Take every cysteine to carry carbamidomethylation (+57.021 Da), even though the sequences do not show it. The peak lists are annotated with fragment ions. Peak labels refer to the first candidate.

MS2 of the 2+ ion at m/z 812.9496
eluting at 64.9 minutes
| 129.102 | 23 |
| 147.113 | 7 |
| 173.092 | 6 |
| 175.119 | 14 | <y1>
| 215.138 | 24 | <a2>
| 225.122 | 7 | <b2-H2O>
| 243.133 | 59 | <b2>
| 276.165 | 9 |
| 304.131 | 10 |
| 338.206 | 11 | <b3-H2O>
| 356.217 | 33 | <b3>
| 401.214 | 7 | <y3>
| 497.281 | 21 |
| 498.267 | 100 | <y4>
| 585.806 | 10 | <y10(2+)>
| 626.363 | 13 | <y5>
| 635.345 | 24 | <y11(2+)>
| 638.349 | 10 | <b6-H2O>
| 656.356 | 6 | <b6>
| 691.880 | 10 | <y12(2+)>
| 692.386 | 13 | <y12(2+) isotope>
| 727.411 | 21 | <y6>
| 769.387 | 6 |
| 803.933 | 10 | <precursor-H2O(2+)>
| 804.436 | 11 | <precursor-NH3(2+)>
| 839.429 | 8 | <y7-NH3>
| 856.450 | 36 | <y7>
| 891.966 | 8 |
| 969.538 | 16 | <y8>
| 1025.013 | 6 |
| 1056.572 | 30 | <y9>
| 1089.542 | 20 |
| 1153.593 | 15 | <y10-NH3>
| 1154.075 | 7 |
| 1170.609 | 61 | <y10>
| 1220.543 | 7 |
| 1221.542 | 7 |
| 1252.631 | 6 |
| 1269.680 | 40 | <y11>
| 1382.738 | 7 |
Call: ELIVNSIETKPPER, 99%
Monoisotopic mass: 1623.8832 Da
Mass error: +0.9 ppm
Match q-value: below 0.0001
Taxon: Bacillus atrophaeus
Stretches of unproven order: E1-L2, P12-E13

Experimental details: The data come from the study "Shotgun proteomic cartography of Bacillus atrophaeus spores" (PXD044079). Sample source (organism): Bacillus atrophaeus ATCC 9372. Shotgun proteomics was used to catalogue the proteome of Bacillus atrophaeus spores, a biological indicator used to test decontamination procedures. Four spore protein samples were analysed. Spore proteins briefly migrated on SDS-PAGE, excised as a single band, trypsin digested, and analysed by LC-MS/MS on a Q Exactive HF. Sample conditions: strain: ATCC 9372; material: spores; extract: SDS-PAGE single band, trypsin digest. Digest: trypsin. Instrument | Q Exactive HF.